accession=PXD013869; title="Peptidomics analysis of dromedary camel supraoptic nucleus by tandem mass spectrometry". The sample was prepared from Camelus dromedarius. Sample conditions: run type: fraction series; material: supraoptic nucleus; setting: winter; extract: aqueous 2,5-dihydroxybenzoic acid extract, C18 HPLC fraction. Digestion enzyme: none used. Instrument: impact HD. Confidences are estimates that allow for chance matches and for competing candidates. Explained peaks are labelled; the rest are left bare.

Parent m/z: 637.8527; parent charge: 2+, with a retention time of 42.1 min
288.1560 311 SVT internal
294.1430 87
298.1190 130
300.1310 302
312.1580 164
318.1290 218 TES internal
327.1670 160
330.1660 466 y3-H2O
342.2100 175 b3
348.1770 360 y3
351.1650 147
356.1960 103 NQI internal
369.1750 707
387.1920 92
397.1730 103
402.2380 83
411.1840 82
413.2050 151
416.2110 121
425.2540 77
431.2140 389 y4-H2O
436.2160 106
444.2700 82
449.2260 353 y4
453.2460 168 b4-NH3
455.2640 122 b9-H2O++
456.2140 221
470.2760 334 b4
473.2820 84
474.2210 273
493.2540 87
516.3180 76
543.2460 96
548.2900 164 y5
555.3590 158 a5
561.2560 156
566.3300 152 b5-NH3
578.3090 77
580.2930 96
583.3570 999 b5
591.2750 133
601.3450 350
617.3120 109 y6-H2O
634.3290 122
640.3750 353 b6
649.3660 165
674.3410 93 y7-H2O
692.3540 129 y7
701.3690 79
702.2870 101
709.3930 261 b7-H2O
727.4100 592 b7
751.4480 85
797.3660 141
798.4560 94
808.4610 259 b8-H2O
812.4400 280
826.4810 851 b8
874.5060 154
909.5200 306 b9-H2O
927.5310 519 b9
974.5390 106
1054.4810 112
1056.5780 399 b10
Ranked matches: {"KVNQIGSVTESL": "50%", "KVNQIGSVTESI": "50%"}
Leucine and isoleucine cannot be told apart here.
Observed mass: 1273.691 Da